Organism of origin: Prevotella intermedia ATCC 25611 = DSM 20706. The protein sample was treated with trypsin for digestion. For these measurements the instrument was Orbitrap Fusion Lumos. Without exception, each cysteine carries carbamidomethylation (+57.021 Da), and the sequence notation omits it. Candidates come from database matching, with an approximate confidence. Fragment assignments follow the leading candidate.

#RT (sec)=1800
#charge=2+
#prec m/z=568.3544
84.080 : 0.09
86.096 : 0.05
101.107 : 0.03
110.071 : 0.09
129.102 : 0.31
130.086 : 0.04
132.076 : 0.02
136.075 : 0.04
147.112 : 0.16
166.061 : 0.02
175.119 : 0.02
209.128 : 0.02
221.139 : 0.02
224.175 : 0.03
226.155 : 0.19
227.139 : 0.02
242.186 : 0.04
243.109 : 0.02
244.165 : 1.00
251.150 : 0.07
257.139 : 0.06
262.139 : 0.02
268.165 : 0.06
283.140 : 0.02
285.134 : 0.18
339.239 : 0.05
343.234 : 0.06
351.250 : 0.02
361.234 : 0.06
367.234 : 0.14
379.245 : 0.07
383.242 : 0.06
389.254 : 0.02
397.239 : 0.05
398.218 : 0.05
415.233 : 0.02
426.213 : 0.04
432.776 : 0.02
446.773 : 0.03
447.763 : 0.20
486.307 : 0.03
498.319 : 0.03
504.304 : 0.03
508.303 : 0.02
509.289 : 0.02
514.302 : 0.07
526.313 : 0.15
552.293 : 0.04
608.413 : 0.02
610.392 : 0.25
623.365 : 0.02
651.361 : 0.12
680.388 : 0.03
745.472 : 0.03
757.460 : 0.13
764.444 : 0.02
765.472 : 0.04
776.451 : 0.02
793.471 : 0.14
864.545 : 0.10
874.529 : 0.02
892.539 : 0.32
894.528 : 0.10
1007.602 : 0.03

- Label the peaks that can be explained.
  - y1, 147.112
- y2, 244.165
- y3, 343.234
- y6, 610.392
- y7, 757.460
- y8^2, 447.763
- y9, 1007.602
- y9^2, 504.304
- b2, 242.186
- b3, 379.245
- b4, 526.313
- b5, 623.365
- b6, 680.388
- b7, 793.471
- b7^2, 397.239
- b8, 892.539
- b8^2, 446.773
- y1-18, 129.102
- y1-17, 130.086
- y2-18, 226.155
- y2-17, 227.139
- b2-18, 224.175
- b3-18, 361.234
- b4-18, 508.303
- b4-17, 509.289
- b7-17, 776.451
- b8-18, 874.529
- a1, 101.107
- a3, 351.250
- a4, 498.319
- a7, 765.472
- a8, 864.545
- int. LH, 251.150
- int. HF-28, 257.139
- int. PGI, 268.165
- int. HF, 285.134
- int. PGIV, 367.234
- int. LHF, 398.218
- int. FPGI, 415.233
- imm K-17, 84.080
- imm L/I, 86.096
- imm H, 110.071

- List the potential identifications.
  KLHFPGIVPK - 99%